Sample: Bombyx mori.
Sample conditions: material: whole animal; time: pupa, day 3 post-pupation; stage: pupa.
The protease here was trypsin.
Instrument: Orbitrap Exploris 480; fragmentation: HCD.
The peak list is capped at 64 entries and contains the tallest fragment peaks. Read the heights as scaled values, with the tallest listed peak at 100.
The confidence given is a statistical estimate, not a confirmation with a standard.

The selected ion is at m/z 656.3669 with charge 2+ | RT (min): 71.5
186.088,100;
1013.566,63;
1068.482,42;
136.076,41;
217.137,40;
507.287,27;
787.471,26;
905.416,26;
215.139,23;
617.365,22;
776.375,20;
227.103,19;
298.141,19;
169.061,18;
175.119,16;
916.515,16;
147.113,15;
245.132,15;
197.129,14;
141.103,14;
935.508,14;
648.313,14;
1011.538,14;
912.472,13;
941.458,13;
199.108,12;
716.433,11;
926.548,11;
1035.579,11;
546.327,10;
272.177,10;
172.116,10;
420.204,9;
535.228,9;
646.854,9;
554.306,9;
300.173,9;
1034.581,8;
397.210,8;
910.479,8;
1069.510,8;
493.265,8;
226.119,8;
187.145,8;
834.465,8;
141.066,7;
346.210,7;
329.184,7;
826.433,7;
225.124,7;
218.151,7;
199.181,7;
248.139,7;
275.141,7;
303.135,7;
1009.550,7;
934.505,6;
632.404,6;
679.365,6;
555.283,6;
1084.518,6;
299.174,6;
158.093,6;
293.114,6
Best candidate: ANIPEAVASIQAK
ID confidence: 0.99
Formula: C57H98N16O19 | Monoisotopic mass: 1310.7194 Da | Precursor mass error: -0.1 ppm | Share of listed intensity explained: 39% | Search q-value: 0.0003 | Order taken from the database: A1-N2, S9-I10
Ion assignments:
* 147.113 = y1
* 218.151 = y2
* 346.210 = y3
* 546.327 = y5
* 617.365 = y6
* 716.433 = y7
* 787.471 = y8
* 916.515 = y9
* 1013.566 = y10
* 507.287 = y10^2
* 186.088 = b2
* 299.174 = b3
* 329.184 = y3-NH3
* 169.061 = b2-NH3
* 158.093 = a2
* 298.141 = internal PEA
* 397.210 = internal PEAV
* 555.283 = internal PEAVAS
Apparently also in the isolation window: MLYEQIDNMR (2+), giving y1 175.119, b2 245.132, y3 420.204, y4 535.228, y5 648.313, y6 776.375, y7 905.416, y8 1068.482